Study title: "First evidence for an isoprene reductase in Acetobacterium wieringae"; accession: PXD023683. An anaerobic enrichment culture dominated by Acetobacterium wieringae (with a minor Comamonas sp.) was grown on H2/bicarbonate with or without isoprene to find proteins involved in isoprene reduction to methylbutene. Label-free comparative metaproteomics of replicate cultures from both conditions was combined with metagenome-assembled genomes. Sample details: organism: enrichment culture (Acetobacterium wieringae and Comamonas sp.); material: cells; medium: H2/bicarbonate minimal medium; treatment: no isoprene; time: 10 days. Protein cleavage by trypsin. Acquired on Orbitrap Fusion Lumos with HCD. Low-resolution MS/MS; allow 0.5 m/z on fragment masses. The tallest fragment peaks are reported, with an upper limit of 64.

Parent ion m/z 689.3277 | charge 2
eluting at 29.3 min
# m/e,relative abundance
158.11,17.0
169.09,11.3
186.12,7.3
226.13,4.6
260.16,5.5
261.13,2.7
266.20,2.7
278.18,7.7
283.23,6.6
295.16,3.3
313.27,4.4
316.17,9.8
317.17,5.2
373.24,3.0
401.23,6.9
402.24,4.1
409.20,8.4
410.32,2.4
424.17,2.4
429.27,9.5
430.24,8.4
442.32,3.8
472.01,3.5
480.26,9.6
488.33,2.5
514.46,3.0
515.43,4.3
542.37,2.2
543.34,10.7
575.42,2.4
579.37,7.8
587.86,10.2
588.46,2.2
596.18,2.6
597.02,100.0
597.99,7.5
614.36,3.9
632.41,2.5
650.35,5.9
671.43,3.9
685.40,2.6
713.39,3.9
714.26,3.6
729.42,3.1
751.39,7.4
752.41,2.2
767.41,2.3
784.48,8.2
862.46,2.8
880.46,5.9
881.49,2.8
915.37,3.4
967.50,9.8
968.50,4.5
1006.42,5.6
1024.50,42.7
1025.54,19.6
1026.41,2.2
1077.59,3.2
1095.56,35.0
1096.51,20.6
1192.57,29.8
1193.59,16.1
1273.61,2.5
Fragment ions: 278.18 y2 +MK, 409.20 y3 +M, 579.37 y5 +VA, 650.35 y6 +A, 751.39 y7 +T, 967.50 y9 +SE, 1024.50 y10 +G, 1095.56 y11 +A, 1192.57 y12 +P, 597.02 y12^2, 186.12 b2 +NA, 283.23 b3 +P, 260.16 y2-18, 862.46 y8-18, 1006.42 y10-18, 1077.59 y11-18, 587.86 y12-18^2, 169.09 b2-17, 266.20 b3-17, 158.11 a2, 480.26 y4 or b6-18, 410.32 y3 13C, 752.41 y7 13C, 968.50 y9 13C, 1025.54 y10 13C, 1096.51 y11 13C, 1193.59 y12 13C
Likeliest peptide: NAPAGSETAVAMMK (0.99)
Mods: none
Share of listed intensity explained: 72%
Cleavages seen: 9 of 13
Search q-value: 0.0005
Neutral mass: 1376.641 Da
Order not fixed by the main ion series: N1-A2, S6-E7, V10-A11, M13-K14